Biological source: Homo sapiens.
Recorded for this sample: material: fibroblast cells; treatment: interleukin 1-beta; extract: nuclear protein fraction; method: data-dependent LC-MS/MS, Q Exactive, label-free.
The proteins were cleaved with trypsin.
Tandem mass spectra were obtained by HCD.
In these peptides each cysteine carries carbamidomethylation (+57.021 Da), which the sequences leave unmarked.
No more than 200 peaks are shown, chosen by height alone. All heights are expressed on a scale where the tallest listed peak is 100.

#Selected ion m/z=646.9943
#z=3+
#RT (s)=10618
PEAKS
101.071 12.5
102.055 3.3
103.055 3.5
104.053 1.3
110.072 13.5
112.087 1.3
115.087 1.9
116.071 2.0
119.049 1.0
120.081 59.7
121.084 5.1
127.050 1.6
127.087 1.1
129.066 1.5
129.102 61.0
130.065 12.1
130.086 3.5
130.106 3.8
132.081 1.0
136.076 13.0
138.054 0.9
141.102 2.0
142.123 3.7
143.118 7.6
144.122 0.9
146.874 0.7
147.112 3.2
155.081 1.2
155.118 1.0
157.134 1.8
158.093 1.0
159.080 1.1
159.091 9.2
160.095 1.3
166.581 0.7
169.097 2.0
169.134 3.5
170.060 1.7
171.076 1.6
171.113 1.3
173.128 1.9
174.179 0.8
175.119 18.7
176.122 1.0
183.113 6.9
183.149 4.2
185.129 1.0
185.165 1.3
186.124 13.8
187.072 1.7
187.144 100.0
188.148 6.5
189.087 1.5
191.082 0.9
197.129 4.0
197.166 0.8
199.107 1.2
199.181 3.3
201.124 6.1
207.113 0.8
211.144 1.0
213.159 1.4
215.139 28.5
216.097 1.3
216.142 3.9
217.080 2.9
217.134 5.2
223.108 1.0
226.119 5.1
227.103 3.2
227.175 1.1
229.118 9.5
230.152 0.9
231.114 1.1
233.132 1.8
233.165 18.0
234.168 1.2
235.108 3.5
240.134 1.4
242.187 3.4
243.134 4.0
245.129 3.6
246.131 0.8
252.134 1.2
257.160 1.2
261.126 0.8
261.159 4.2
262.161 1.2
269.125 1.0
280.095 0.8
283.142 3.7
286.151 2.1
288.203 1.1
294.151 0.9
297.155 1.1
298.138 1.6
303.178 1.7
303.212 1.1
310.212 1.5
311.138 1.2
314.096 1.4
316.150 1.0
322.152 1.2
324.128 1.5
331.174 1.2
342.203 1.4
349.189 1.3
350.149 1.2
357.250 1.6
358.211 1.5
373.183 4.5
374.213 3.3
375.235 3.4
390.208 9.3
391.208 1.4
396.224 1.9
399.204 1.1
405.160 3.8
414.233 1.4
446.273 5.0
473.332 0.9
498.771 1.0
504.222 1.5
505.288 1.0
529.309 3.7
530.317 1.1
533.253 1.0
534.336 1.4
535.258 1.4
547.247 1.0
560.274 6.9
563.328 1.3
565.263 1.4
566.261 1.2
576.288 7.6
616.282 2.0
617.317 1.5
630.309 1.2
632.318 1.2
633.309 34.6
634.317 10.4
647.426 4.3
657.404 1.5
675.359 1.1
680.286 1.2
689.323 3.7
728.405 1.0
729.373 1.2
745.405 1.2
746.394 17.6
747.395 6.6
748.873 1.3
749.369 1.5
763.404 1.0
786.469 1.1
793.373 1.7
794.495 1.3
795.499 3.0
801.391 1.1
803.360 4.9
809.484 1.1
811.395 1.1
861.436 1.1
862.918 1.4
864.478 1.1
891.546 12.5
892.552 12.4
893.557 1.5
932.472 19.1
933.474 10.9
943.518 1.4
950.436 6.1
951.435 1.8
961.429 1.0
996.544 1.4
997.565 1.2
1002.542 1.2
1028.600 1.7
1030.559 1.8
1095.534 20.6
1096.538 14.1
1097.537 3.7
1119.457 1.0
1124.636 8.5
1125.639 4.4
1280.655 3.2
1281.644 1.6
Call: TLLDSEGKYWLGWSQR
Estimated confidence: 99%
Modifications: none
Mass error: -1.3 ppm
Explained intensity: 50%
Backbone bonds with an ion: 11 of 15
Protein: DBH-like monooxygenase protein 1 (MOXD1, Q6UVY6)
Location: 29-44
Protein's organism: Homo sapiens
Measured neutral mass: 1937.961 Da
Residues whose order the peaks leave open: T1-L2, L3-D4, S5-E6, G7-K8
Peak annotations:
y1 175.119
y2 303.178
y3 390.208
y4 576.288
y5 633.309
y6 746.394
y7 932.472
y8 1095.534
y10 1280.655
y12²⁺ 748.873
y14²⁺ 862.918
b2 215.139
y1-NH3 158.093
y2-NH3 286.151
y3-NH3 373.183
y5-NH3 616.282
y6-NH3 729.373
y10-NH3²⁺ 632.318
b2-H2O 197.129
b3-H2O 310.212
a2 187.144
int(LG-CO) 143.118
int(LG) 171.113
int(GK) 186.124
int(EG) 187.072
int(SE-CO) 189.087
int(LL-CO) 199.181
int(LD-CO) 201.124
int(SQ) 216.097
int(SE) 217.080
int(LL) 227.175
int(LD) 229.118
int(LDS-H2O) 298.138
int(LDS) 316.150
int(LLD) 342.203
int(GKY) 349.189
int(YW) 350.149
Imm-Q 101.071
Imm-E 102.055
Imm-R-NH3 112.087
Imm-Y 136.076
Imm-W 159.091
int(LG-CO) M+1 144.122
Imm-W M+1 160.095
y1 M+1 176.122
a2 M+1 188.148
b2 M+1 216.142
y3 M+1 391.208
y5 M+1 634.317
y6 M+1 747.395
y12²⁺ M+1 749.369
y7 M+1 933.474
y8 M+1 1096.538
y8 M+2 1097.537